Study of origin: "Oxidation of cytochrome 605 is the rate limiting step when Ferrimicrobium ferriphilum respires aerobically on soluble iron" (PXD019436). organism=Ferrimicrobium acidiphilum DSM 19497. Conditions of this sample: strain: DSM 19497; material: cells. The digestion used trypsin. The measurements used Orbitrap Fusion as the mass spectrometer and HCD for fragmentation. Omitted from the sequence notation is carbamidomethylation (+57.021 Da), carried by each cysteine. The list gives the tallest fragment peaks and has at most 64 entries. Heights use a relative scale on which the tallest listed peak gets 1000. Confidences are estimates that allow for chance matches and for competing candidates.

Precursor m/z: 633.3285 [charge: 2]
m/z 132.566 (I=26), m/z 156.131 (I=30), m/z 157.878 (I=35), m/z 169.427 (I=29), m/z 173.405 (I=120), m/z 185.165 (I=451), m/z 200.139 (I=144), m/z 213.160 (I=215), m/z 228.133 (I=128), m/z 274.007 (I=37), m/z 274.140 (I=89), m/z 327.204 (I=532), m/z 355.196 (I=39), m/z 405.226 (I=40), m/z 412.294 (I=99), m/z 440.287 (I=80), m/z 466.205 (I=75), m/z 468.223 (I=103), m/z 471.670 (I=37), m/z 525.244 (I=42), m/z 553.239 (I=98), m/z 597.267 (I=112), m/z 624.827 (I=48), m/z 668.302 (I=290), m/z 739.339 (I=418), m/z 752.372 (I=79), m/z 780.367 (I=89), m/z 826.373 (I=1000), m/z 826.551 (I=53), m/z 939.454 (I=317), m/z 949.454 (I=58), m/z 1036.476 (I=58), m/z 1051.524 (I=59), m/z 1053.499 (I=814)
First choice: LVNLSAAEGHPAS
Reliability: 99%
Also possible: nothing close
Molecular formula: C54H88N16O19
Precursor error: +1.0 ppm
Intensity explained: 83%
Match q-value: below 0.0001
Organism: Ferrimicrobium acidiphilum
Cleavage: one end was not made by the enzyme
Marked peaks:
a2+: 185.165
internal NL-CO: 200.139
b2+: 213.160
internal NL: 228.133
y3+: 274.140
b3+: 327.204
a4+: 412.294
b4+: 440.287
y5+: 468.223
y6+: 597.267
y7+: 668.302
y8+: 739.339
y9+: 826.373
y10+: 939.454
y11-NH3+: 1036.476
y11+: 1053.499